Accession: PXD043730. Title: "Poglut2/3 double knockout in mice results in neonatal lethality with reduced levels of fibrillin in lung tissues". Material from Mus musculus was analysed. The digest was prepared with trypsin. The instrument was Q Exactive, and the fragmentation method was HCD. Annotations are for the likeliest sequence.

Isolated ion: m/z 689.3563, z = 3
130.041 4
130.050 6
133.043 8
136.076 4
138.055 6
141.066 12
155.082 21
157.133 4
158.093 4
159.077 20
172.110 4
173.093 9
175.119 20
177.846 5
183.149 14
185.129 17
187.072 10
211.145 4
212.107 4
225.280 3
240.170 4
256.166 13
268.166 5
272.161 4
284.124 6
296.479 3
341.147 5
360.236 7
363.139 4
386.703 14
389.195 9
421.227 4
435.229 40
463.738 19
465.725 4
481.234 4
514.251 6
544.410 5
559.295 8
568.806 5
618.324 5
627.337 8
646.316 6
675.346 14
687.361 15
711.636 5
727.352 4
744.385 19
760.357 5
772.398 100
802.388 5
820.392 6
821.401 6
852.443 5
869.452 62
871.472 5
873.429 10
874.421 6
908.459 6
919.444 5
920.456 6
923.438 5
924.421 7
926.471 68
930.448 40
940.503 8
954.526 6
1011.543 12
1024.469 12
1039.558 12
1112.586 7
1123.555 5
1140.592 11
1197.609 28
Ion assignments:
y1 175.119
y3 360.236
y5 618.324
y6 675.346
y7 772.398
y7²⁺ 386.703
y8 869.452
y8²⁺ 435.229
y9 926.471
y9²⁺ 463.738
y10 1039.558
y11²⁺ 568.806
y19²⁺ 940.503
y19³⁺ 627.337
b2 187.072
b3 284.124
b4 341.147
b9 873.429
b10 930.448
b10²⁺ 465.725
b11²⁺ 514.251
b12 1140.592
b13 1197.609
y1-NH3 158.093
y3-NH3²⁺ 172.110
y9-H2O 908.459
b8-H2O 727.352
b12-NH3 1123.555
b15-H2O²⁺ 687.361
a2 159.077
a12 1112.586
internal PG 155.082
internal PI-CO 183.149
internal PI 211.145
internal GPI 268.166
internal PGPH 389.195
Peptide matches:
1. GEPGPHGIQGPIGPPGEEGKR | 99%
Mods: none; Elemental formula: C89H140N28O29; Theoretical neutral mass: 2065.0341 Da; Intensity explained: 71%; Bond coverage: 13 of 20; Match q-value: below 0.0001; Protein match: Collagen alpha-2(V) chain (Col5a2, Q3U962); Position in protein: 481-501; Organism: Mus musculus; Precursor neutral mass: 2065.047 Da; Order not fixed by the main ion series: G1-E2, P5-Q9, G19-K20